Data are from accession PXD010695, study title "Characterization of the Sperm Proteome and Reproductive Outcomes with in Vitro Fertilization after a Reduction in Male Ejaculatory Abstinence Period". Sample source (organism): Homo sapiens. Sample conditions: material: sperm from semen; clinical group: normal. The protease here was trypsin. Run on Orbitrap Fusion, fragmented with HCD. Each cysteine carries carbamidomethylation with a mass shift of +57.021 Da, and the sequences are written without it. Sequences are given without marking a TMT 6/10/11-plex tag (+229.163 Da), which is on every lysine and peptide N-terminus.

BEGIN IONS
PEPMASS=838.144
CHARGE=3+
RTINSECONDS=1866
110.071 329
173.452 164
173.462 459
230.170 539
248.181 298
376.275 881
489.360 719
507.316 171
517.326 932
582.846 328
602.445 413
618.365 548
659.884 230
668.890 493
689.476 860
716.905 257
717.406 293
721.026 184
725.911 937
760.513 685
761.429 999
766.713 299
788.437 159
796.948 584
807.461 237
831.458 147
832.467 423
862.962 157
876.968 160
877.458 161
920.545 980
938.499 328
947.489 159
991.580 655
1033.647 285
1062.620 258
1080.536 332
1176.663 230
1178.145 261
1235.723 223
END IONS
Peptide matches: {"KLAFDMATNAACASLLK": "99%"}
Mods: only the fixed ones
Molecular formula: C103[13C]12H193N24[15N]3O30S2
Bonds covered: 12 of 16
Source protein: Osteoclast-stimulating factor 1 (OSTF1, Q92882)
Organism: Homo sapiens
Observed mass: 2511.410 Da
Peak assignments:
230.170: tag ion
376.275: y1
489.360: y2
517.326: b5(2+)
582.846: b6(2+)
602.445: y3
618.365: b7(2+)
659.884: b8-H2O(2+)
668.890: b8(2+)
689.476: y4
716.905: b9-H2O(2+)
717.406: b9-H2O(2+)+i
725.911: b9(2+)
760.513: y5
761.429: b10(2+)
788.437: b11-NH3(2+)
796.948: b11(2+)
832.467: p-NH3(3+)
876.968: b12(2+)
920.545: y6
947.489: b14-NH3(2+)
991.580: y7
1033.647: b5
1062.620: y8
1176.663: y9
1235.723: b7